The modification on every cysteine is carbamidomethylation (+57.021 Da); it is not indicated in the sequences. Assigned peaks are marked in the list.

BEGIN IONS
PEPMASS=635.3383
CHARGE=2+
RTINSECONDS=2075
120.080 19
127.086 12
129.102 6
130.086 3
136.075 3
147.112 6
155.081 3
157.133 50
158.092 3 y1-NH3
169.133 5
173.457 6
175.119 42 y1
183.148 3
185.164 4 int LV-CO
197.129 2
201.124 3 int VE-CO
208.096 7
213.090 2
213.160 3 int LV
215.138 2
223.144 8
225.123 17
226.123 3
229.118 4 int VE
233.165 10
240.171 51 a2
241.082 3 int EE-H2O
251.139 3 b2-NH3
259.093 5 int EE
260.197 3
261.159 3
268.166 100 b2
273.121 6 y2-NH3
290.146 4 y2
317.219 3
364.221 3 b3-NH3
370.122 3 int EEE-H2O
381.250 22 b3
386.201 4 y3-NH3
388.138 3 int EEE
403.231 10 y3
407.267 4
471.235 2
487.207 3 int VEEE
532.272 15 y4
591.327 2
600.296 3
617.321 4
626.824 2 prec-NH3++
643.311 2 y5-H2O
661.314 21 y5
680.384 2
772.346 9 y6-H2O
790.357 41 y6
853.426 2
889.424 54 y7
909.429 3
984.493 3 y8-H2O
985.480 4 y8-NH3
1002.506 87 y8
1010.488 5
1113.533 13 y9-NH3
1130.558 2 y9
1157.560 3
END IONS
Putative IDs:
* (+26.02)-IQLVEEELDR, probability 0.85
Modified residues: an acetaldehyde adduct on the N-terminus
Calculated mass: 1268.6612 Da
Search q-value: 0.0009

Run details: The sample was prepared from Mus musculus. The sample: material: cerebral cortex; treatment: naive (no nerve injury); fraction: 5. The digesting enzyme was trypsin. Fragmentation by HCD; spectra measured on Orbitrap Fusion.